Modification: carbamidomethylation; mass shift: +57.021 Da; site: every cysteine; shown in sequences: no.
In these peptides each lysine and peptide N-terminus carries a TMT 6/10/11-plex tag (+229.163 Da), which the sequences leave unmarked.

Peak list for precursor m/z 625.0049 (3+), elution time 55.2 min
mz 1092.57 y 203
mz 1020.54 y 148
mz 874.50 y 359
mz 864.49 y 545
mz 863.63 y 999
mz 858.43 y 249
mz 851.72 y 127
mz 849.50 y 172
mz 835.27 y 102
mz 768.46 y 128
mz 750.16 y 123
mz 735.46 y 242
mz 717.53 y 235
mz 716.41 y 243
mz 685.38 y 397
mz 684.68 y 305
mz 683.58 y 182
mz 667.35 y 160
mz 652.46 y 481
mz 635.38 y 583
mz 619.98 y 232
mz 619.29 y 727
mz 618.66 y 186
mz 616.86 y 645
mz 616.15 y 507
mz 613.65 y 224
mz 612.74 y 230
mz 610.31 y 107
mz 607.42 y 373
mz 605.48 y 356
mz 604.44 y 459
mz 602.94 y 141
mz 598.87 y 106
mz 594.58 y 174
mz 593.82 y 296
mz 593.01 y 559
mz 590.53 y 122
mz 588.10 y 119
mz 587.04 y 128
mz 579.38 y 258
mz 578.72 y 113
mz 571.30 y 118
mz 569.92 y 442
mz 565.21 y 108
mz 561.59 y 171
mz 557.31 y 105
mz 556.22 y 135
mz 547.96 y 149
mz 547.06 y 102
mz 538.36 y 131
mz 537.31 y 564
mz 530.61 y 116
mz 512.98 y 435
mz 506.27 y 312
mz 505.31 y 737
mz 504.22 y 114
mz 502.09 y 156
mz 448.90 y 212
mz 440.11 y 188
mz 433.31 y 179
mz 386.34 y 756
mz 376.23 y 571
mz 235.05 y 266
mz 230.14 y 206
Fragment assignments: y1 +K at 376.23, y2 +E at 505.31, y3 +V at 604.44, y4 +M at 735.46, y5 +N at 849.50, b4 at 667.35, b5 +T at 768.46, b7 2+ +QQ at 512.98, b8 2+ +N at 569.92, b9 2+ +M at 635.38, b10 2+ +V at 684.68, b6 2+ or y9 3+ at 448.90, precursor-H2O 3+ at 619.29, y2 M+1 at 506.27
Candidates:
1) TQAHTQQNMVEK (confidence 0.99)
Modifications: only the fixed ones | Error: -0.0 ppm | Matched intensity: 30% | Bonds covered: 7 of 11 | From protein: NEDD4-binding protein 1 (N4BP1, O75113) | Protein's organism: Homo sapiens | Observed mass: 1871.993 Da

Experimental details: The sample comes from Homo sapiens. Digestion of the proteins employed trypsin. MS/MS on Orbitrap Fusion, fragmentation by CID. Fragments were measured at unit resolution, so match them within 0.5 m/z.